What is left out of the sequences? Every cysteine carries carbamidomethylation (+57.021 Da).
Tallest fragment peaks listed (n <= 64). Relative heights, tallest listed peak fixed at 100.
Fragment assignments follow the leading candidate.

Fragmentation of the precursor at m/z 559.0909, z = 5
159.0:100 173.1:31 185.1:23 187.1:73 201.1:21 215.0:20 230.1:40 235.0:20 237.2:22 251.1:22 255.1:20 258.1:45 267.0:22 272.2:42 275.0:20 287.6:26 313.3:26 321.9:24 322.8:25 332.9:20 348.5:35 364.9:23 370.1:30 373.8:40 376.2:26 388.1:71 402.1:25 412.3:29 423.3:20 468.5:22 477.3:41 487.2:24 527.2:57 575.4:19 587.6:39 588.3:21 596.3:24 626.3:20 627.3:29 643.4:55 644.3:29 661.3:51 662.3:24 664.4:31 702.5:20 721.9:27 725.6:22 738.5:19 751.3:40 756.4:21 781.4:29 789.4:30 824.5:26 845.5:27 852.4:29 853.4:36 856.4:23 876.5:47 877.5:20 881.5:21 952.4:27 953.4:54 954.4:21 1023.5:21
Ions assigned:
* 159.0 = Imm-W
* 237.2 = y2-NH3
* 251.1 = b2
* 287.6 = b5^2+
* 332.9 = y6^2+
* 370.1 = b3-H2O
* 376.2 = y7^2+
* 388.1 = b3
* 412.3 = y4
* 423.3 = b8^2+ or y12^3+
* 477.3 = y9^2+
* 487.2 = b4
* 527.2 = y5
* 661.3 = b6
* 662.3 = b6 13C
* 664.4 = y6
* 702.5 = y13^2+
* 751.3 = y7
* 756.4 = b7-H2O
* 824.5 = y15^2+
* 845.5 = b8
* 852.4 = y8
* 953.4 = y9
* 954.4 = y9 13C
Top candidate: LHHVSSLAWLDEHTLVTTSHDASVK(+8.01) [almost certain, 99%]
Mods: a heavy SILAC label on K25; Molecular formula: C117[13C]6H191N33[15N]2O39; Theoretical neutral mass: 2790.4180 Da; Bonds covered: 14 of 24; Protein match: WD repeat-containing protein 1 (WDR1, O75083); Residues: 576-600; Species: Homo sapiens; Residues the ladder does not order: L1-H2, L7-A8, W9-L10, D11-E12, H13-V16, A22-K25

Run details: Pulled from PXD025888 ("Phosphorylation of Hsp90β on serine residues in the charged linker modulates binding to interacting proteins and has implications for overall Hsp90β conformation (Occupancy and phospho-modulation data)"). Organism: Homo sapiens. The peptides were measured on Orbitrap Fusion. The fragment scans are low resolution (about ±0.5 m/z).